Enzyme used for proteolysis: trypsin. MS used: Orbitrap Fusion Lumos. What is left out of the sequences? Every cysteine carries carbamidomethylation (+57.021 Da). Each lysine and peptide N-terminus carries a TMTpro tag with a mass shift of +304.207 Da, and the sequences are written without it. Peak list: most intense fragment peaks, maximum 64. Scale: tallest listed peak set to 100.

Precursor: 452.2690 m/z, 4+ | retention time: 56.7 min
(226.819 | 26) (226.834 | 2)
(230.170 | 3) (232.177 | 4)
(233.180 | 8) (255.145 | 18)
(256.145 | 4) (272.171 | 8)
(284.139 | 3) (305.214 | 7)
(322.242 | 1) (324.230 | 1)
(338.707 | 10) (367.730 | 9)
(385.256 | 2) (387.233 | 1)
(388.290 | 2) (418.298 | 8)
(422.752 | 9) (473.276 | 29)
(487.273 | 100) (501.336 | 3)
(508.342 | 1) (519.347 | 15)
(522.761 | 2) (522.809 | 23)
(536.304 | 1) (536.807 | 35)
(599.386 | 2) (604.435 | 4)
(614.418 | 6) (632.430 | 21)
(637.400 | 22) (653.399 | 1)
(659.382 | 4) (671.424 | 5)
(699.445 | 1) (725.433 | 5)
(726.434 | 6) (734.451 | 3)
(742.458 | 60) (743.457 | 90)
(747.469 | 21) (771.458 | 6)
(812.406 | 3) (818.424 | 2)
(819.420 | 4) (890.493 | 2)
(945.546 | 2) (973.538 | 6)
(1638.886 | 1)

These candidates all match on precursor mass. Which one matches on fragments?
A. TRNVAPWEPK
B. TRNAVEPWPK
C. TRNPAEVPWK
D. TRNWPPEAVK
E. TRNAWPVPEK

Candidate C.

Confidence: high, 99%
Assignments:
intact tag: 305.214
b3++: 338.707
y3++: 367.730
b4++: 387.233
b5++: 422.752
y5-NH3++: 473.276
b6++: 487.273
b7++: 536.807
y2: 637.400
b3-NH3: 659.382
y3: 734.451
a6: 945.546
b6: 973.538